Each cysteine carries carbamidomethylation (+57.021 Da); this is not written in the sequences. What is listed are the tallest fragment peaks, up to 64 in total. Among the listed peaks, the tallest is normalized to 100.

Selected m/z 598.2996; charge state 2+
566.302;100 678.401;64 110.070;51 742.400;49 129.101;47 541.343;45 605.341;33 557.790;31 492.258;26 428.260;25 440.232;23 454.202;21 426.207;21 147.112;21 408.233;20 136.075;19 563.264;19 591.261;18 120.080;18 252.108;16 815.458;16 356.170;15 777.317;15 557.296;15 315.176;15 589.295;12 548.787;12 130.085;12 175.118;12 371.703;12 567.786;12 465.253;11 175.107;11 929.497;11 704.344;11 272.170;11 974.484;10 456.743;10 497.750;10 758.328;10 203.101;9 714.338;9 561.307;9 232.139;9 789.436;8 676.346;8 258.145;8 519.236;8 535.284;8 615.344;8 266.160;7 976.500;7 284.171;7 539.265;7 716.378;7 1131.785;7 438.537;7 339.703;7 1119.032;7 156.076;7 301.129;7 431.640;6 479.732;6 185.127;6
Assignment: TTNHHIIM[Oxidation]GR
Estimated confidence: 99%
PTMs: oxidation on M8 | Molecular formula: C49H82N18O15S | Calculated monoisotopic mass: 1194.5928 Da | Cleavages seen: 7 of 9 | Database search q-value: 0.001 | Source protein: Dihydrofolate reductase (Fjoh_1468, A5FJX2) | Position in protein: 35-44 | Species: Flavobacterium johnsoniae | Precursor neutral mass: 1194.585 Da | Cleavage: one end was not made by the enzyme
Identified fragments:
175.118: y1
232.139: y2
492.258: y4
605.341: y5
742.400: y6
371.703: y6++
440.232: y7++
203.101: b2
454.202: b4
591.261: b5
704.344: b6
315.176: y3-CH4SO
428.260: y4-CH4SO
541.343: y5-CH4SO
678.401: y6-CH4SO
339.703: y6-CH4SO++
815.458: y7-CH4SO
408.233: y7-CH4SO++
929.497: y8-CH4SO
539.265: y9-NH3++
175.107: a2
426.207: a4
563.264: a5
676.346: a6
566.302: precursor-CH4SO++
589.295: precursor-H2O++
110.070: imm. H

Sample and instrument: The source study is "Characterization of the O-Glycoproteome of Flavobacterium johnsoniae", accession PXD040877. Source organism: Flavobacterium johnsoniae UW101. Conditions of this sample: strain: UW101; material: soluble fraction; extract: SDS-PAGE gel bands, trypsin digest. enzyme=trypsin. Spectra from Orbitrap Fusion Lumos.